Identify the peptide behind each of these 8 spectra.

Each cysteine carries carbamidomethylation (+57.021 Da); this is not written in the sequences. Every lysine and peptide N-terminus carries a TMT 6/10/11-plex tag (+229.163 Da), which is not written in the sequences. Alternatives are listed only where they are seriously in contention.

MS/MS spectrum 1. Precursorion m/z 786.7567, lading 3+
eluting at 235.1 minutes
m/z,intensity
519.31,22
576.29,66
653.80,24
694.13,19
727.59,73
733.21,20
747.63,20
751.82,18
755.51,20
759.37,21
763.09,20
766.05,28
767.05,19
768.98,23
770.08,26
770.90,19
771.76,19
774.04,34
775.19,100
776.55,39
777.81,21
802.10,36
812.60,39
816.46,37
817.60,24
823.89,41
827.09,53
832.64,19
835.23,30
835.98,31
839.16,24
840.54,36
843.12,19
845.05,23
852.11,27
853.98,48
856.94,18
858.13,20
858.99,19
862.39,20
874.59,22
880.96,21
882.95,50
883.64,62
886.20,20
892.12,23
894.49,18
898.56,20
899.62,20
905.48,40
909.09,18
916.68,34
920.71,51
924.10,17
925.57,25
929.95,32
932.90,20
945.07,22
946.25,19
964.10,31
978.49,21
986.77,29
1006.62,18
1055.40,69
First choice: QLNLNLLDNWDTLGSTVGR
Posterior probability: 90%
Monoisotopic mass: 2357.2542 Da | Explained intensity: 21%
Fragment assignments: 519.31 is y5, 576.29 is y6, 727.59 is b10^2, 774.04 is y14^2, 812.60 is b5, 892.12 is b13^2, 905.48 is y9, 920.71 is b14^2, 925.57 is b6, 964.10 is b15^2

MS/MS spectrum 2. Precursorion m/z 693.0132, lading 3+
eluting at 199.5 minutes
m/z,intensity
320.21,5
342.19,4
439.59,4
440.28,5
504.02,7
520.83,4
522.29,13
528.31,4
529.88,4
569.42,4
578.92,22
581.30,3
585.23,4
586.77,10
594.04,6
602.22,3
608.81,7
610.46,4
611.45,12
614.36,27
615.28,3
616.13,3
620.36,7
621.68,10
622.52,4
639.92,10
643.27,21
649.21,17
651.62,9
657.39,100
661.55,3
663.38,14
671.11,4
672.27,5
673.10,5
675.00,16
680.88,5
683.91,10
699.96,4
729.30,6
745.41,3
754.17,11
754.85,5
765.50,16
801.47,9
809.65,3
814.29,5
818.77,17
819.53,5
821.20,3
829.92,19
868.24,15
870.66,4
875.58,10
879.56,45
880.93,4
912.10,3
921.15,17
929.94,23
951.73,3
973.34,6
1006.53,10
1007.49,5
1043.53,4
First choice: EVTLENQLQNMEVTEA
Posterior probability: 90%
Monoisotopic mass: 2076.0248 Da | Explained intensity: 30%
Fragment assignments: 320.21 is y3, 440.28 is b2-18, 578.92 is b8^2, 643.27 is b9^2, 672.27 is b4, 699.96 is b10^2, 765.50 is b11^2, 801.47 is b5, 829.92 is b12^2, 879.56 is b13^2, 921.15 is b14-18^2 or y8, 929.94 is b14^2, 1043.53 is b7

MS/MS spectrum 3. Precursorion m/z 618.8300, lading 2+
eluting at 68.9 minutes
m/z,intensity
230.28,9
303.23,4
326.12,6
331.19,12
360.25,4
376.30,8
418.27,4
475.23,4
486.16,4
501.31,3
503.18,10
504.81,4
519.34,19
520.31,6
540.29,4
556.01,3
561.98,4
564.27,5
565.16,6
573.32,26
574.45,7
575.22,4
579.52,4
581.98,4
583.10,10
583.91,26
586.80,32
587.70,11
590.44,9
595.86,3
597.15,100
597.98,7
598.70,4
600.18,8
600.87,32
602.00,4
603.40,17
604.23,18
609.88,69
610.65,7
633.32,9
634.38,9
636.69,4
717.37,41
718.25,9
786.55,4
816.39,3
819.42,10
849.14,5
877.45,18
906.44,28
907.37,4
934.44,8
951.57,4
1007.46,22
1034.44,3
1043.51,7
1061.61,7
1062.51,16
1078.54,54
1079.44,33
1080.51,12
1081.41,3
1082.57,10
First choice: TSTVVCGQR
Posterior probability: 99%
Monoisotopic mass: 1235.6495 Da | Explained intensity: 30%
Fragment assignments: 331.19 is b1, 360.25 is y3, 418.27 is b2, 501.31 is b3-18, 503.18 is y4-17, 519.34 is b3, 609.88 is precursor-18^2, 717.37 is b5, 718.25 is b5 iso1, 819.42 is y7, 877.45 is b6, 906.44 is y8, 907.37 is y8 iso1, 934.44 is b7, 1062.51 is b8

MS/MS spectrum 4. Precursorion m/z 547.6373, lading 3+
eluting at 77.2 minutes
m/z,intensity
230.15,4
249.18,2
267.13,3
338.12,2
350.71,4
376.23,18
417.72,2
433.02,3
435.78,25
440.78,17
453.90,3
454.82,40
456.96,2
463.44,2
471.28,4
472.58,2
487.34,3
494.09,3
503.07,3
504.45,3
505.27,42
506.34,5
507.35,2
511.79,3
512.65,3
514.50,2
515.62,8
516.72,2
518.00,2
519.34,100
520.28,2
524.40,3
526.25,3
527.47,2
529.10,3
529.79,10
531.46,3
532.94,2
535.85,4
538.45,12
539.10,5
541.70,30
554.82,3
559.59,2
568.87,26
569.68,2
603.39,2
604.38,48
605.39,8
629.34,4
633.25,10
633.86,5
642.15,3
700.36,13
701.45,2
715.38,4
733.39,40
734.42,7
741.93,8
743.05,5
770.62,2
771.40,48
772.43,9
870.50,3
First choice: EQAAAAHEVEK
Posterior probability: 99%
Monoisotopic mass: 1639.8935 Da | Explained intensity: 76%
Fragment assignments: 350.71 is b5^2, 376.23 is y1, 435.78 is y5^2, 454.82 is b7^2, 471.28 is y6^2, 505.27 is y2, 506.34 is y2 iso1, 519.34 is b8^2, 541.70 is precursor-18^3, 568.87 is b9^2 or y9-18^2, 604.38 is y3, 605.39 is y3 iso1, 629.34 is b4, 633.25 is b10^2, 700.36 is b5, 701.45 is b5 iso1, 715.38 is y4-18, 733.39 is y4, 734.42 is y4 iso1, 771.40 is b6, 772.43 is b6 iso1, 870.50 is y5

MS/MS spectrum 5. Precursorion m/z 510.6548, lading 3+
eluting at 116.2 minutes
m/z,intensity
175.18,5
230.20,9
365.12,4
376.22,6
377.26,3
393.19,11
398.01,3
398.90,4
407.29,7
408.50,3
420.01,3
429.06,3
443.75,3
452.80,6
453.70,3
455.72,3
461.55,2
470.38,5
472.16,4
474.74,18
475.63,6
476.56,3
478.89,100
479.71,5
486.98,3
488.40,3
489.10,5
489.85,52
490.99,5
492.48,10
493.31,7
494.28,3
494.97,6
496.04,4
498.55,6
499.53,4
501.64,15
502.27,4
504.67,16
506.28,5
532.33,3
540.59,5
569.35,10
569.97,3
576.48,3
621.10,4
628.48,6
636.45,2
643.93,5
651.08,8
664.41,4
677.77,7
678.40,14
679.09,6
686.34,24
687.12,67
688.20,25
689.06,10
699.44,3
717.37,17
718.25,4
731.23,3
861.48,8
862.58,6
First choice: YLPNPALKR
Posterior probability: 90%
Monoisotopic mass: 1528.9495 Da | Explained intensity: 14%
Fragment assignments: 175.18 is y1, 393.19 is b1, 504.67 is precursor-18^3, 506.28 is b2, 532.33 is y2, 569.35 is y8^2, 678.40 is b8^2, 717.37 is b4, 718.25 is b4 iso1

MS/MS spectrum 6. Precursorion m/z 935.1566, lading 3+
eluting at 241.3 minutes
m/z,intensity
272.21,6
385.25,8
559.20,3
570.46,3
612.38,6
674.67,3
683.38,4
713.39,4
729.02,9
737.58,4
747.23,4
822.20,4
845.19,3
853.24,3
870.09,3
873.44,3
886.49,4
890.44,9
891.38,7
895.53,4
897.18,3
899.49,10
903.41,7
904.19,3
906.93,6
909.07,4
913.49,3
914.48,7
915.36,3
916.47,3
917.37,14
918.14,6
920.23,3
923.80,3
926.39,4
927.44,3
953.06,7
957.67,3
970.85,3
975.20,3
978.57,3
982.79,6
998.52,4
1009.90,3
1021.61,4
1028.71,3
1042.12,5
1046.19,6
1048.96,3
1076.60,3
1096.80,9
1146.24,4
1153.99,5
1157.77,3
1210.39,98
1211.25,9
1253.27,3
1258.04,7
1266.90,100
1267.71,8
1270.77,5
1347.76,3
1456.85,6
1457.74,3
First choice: QLVIGGEACLWGEYVDATNLIPR
Posterior probability: 90%
Monoisotopic mass: 2802.4577 Da | Explained intensity: 59%
Fragment assignments: 272.21 is y2, 385.25 is y3, 570.46 is b3, 612.38 is y5, 683.38 is b4, 713.39 is y6, 729.02 is b11^2, 899.49 is y8, 953.06 is b15^2, 998.52 is y9, 1046.19 is b17^2, 1096.80 is b18^2, 1157.77 is b9, 1210.39 is b20^2, 1266.90 is b21^2, 1270.77 is b10, 1347.76 is y12, 1456.85 is b11, 1457.74 is b11 iso1

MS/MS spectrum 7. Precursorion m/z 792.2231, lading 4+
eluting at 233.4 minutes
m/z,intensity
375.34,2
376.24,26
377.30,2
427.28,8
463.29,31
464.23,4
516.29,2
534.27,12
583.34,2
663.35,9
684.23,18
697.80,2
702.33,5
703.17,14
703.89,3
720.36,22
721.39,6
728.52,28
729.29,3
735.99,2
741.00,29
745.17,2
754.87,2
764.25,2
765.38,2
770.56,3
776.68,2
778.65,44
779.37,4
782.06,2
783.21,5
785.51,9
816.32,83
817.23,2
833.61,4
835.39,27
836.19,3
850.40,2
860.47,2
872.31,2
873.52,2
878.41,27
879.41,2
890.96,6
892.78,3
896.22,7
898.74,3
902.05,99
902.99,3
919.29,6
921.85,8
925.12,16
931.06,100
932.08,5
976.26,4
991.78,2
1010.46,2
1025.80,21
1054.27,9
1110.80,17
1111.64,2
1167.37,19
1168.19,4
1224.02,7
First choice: ELTGLGNALKNPLGNVGLLIGEASK
Posterior probability: 99%
Monoisotopic mass: 3164.8741 Da | Explained intensity: 29%
Fragment assignments: 376.24 is y1, 377.30 is y1 iso1, 463.29 is y2, 464.23 is y2 iso1, 516.29 is y3-18, 534.27 is y3, 663.35 is y4, 702.33 is y5-18, 720.36 is y5, 721.39 is y5 iso1, 728.52 is b10^2, 785.51 is b11^2, 833.61 is y6, 976.26 is b15^2, 1025.80 is b16^2 or y16-18^2, 1054.27 is b17^2, 1110.80 is b18^2, 1167.37 is b19^2

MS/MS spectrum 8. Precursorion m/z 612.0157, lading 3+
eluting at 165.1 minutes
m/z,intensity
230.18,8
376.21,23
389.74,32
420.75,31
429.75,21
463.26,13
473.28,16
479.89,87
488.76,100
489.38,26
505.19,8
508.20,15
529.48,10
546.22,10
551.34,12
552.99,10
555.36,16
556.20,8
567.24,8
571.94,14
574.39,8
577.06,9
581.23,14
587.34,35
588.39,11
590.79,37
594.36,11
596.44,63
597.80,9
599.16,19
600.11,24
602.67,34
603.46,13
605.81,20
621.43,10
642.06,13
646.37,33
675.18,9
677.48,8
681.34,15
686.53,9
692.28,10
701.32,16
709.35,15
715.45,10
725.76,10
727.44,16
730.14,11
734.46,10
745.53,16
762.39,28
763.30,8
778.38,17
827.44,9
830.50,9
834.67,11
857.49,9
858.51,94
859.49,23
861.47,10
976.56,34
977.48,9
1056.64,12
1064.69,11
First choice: SLVESIPTPSMSK
Posterior probability: 99%
Monoisotopic mass: 1833.0323 Da | Explained intensity: 46%
Fragment assignments: 376.21 is y1, 389.74 is y5^2, 420.75 is b6-18^2, 429.75 is b6^2, 463.26 is y2, 479.89 is y7-18^2, 488.76 is y7^2, 594.36 is y3, 677.48 is b11-18^2, 681.34 is y4, 686.53 is b11^2, 727.44 is b5-18, 730.14 is b12^2, 745.53 is b5, 778.38 is y5, 858.51 is b6, 859.49 is b6 iso1, 976.56 is y7, 977.48 is y7 iso1, 1056.64 is b8

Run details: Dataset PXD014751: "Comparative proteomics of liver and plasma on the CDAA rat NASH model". Source species: Rattus norvegicus. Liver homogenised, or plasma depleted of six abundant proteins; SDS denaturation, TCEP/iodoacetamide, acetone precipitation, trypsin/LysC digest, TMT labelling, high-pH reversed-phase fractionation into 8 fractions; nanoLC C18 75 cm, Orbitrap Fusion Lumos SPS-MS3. Experimental condition: strain: Han Wistar (RjHan:WI); time: 12 weeks on diet; diet: CDAA and CSAA animals mixed in one TMT plex. Cleaved with trypsin. Mass spectrometer: Orbitrap Fusion Lumos. Fragmentation method: CID. Fragment m/z values are accurate only to about 0.5.